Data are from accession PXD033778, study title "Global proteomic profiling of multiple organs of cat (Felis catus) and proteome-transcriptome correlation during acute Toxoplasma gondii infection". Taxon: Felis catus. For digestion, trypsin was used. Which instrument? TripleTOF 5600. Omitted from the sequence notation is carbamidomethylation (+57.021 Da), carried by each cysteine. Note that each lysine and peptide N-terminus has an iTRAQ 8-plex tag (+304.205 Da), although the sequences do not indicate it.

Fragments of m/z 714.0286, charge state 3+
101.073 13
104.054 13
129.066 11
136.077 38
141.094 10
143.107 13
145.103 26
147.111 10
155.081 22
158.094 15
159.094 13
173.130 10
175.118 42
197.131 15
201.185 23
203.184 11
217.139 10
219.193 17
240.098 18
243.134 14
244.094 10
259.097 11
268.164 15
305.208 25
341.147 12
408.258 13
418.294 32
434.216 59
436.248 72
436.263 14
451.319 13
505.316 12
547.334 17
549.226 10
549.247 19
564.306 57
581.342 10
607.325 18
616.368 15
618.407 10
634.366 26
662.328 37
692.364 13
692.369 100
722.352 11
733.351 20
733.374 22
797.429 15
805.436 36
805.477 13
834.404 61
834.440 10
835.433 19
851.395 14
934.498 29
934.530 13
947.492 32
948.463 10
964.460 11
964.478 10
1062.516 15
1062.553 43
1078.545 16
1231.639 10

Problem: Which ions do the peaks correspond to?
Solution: [(175.12, "y1 +R"), (434.22, "y3 +QM"), (549.25, "y4 +D"), (662.33, "y5 +L"), (733.37, "y6 +A"), (834.40, "y7 +T"), (947.49, "y8 +L"), (1078.55, "y9 +M"), (436.25, "b1 +M"), (564.31, "b2 +Q"), (692.37, "b3 +Q"), (934.50, "b5 +LE"), (1062.55, "b6 +Q"), (158.09, "y1-NH3"), (408.26, "a1"), (243.13, "int LE"), (244.09, "int DQ"), (104.05, "M immonium")]

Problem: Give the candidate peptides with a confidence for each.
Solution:
1. MQQLEQMLTALDQMR (0.99)

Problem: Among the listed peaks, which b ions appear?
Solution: b1, b2, b3, b5 and b6.

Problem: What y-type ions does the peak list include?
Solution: y1, y3, y4, y5, y6, y7, y8 and y9.